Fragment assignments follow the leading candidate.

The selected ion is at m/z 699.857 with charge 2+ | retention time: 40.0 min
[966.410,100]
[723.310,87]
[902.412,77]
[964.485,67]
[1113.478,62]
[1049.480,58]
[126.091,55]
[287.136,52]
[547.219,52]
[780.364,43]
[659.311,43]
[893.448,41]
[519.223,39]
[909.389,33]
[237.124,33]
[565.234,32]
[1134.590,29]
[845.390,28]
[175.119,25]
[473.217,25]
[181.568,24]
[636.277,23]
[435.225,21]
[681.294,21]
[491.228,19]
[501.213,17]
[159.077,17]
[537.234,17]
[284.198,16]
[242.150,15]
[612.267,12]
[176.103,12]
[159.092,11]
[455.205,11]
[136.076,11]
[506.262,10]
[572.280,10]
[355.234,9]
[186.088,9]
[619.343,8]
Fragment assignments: 175.119 y1 | 681.294 y5 | 780.364 y6 | 893.448 y7 | 964.485 y8 | 1134.590 y9 | 435.225 b3 | 506.262 b4 | 619.343 b5 | 237.124 a2 | 284.198 internal AIV | 355.234 internal K[Acetyl]AI | 491.228 internal VNYN | 126.091 imm. K(ac)-NH3 | 136.076 imm. Y
Peptide: TYK[Acetyl]AIVNYNDR [almost certain]
Matched intensity: 32% | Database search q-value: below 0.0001 | Species: Saccharomyces cerevisiae | Measured neutral mass: 1397.699 Da | Stretches of unproven order: T1-Y2, N7-D10

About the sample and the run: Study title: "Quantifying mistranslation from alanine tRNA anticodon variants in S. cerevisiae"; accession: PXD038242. The biological source of the sample is Saccharomyces cerevisiae. Experimental condition: material: cells; medium: medium lacking leucine and uracil. Protease used: trypsin. Mass spectrometer Orbitrap Eclipse, fragmentation HCD.